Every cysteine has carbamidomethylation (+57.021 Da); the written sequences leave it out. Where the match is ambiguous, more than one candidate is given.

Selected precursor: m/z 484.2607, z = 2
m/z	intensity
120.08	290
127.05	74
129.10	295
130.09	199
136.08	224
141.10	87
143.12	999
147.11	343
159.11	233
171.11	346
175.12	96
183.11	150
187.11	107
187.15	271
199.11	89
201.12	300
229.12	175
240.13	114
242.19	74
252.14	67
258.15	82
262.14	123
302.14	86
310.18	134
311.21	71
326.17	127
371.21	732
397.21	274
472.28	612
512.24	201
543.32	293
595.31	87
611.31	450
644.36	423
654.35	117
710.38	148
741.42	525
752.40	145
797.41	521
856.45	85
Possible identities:
  GLSVVDSYK [99%]
Molecular formula: C43H70N10O15 | Calculated monoisotopic mass: 966.5022 Da | Precursor mass error: +4.8 ppm | Measured neutral mass: 966.507 Da | Residues whose order the peaks leave open: G1-L2
Peak identities:
143.12,a2
797.41,y7
611.31,y5
171.11,b2
147.11,y1
201.12,internal-LS
129.10,y1-18
397.21,y3
159.11,internal-SV-28
136.08,imm(Y)
512.24,y4
130.09,y1-17
183.11,internal-LS-18
710.38,y6
310.18,y2
240.13,b3-18
187.11,internal-SV
302.14,internal-VDS
258.15,b3

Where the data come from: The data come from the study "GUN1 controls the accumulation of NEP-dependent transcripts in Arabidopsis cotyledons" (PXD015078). Species: Arabidopsis thaliana. Experimental condition: strain: Col-0; genotype: wild type; material: seedlings (cotyledons); treatment: none (no lincomycin); time: 6 days after sowing; extract: soluble protein fraction. Protein cleavage by trypsin. The instrument used was Q Exactive.